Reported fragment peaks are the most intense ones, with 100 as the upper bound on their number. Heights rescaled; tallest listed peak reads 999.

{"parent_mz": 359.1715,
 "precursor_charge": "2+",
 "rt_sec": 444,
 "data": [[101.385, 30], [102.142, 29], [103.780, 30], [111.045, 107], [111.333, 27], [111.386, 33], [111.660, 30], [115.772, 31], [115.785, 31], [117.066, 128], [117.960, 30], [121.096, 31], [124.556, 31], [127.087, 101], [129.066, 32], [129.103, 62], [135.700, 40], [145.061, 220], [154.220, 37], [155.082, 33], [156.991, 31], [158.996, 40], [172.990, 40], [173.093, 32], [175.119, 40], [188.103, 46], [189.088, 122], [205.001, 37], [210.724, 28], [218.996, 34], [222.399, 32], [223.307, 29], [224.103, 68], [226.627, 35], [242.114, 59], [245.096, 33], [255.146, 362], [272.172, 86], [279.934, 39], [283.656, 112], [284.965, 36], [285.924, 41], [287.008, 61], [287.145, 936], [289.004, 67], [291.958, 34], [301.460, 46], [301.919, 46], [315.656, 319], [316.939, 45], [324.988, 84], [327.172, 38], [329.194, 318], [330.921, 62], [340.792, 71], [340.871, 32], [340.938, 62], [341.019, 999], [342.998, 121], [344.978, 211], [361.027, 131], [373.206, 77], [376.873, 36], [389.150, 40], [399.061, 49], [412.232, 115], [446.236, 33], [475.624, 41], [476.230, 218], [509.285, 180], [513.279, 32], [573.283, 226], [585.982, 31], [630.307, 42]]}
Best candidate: SGPM(ox)GPR 99%
Modified residues: oxidation on M4 | Precursor error: +1.2 ppm | Share of listed intensity explained: 50% | Bonds covered: 6 of 6 | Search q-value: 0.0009 | Neutral mass: 716.328 Da | Termini: one end was not made by the enzyme
Annotation: 287.145 = y5^2, 255.146 = y2-17, 315.656 = y6^2, 329.194 = y3, 573.283 = y5, 145.061 = b2, 476.230 = y4, 509.285 = y5-64, 117.066 = a2, 412.232 = y4-64, 283.656 = y6-64^2, 127.087 = GP-28 internal, 272.172 = y2, 224.103 = b3-18, 242.114 = b3, 630.307 = y6, 175.119 = y1, 389.150 = b4, 327.172 = precursor-64^2, 245.096 = PM(ox) internal, 155.082 = GP internal

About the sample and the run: Experimental condition: organism: Panthera leo; material: bone; setting: modern museum specimen; extract: ammonium bicarbonate extraction, trypsin digestion. The protease used was trypsin. Recorded with HCD fragmentation (instrument: Orbitrap Exploris 480).